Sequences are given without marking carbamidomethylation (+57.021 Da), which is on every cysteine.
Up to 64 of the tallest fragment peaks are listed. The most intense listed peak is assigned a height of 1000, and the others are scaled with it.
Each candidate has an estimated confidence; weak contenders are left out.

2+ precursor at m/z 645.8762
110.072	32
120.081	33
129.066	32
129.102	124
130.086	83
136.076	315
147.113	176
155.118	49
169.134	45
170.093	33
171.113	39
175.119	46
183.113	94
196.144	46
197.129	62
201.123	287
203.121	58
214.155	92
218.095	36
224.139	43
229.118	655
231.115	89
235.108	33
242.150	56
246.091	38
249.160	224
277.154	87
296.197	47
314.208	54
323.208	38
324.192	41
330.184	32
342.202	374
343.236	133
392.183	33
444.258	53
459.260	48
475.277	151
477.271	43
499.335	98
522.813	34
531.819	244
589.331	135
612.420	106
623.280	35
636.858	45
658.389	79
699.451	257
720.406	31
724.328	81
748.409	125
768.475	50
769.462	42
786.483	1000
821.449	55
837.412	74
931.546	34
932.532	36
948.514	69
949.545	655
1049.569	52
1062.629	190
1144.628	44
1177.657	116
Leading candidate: LDLYSSLRPVK - 99%
Chemical formula: C59H99N15O17; Calculated mass: 1289.7343 Da; Precursor error: +2.7 ppm; Share of listed intensity explained: 78%; Cleavages seen: 9 of 10; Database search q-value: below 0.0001; Protein's organism: Myxococcus xanthus; Stretches of unproven order: P9-V10
Peak annotations: 147.113 y1; 343.236 y3; 499.335 y4; 612.420 y5; 699.451 y6; 786.483 y7; 949.545 y8; 475.277 y8^2+; 1062.629 y9; 531.819 y9^2+; 1177.657 y10; 589.331 y10^2+; 229.118 b2; 342.202 b3; 948.514 b8; 1144.628 b10; 129.102 y1-H2O; 130.086 y1-NH3; 768.475 y7-H2O; 769.462 y7-NH3; 522.813 y9-H2O^2+; 324.192 b3-H2O; 201.123 a2; 314.208 a3; 169.134 int(PV-CO); 197.129 int(PV); 249.160 int(LY-CO); 277.154 int(LY); 392.183 int(DLY); 444.258 int(SSLR); 136.076 immonium Y
Apparently also in the isolation window: QIVIITGMSGSGK (2+, m/z 645.86): 242.150 b2; 623.280 y7; 724.328 y8; 837.412 y9; 1049.569 y11

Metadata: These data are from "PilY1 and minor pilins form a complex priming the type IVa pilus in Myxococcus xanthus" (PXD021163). Source organism: Myxococcus xanthus DK 1622. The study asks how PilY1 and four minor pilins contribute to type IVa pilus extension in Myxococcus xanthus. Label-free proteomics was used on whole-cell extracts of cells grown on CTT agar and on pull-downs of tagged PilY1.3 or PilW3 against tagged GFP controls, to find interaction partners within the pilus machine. Recorded for this sample: strain: DK1622 derivative. Proteins were proteolysed with trypsin. Acquisition was done on Q Exactive.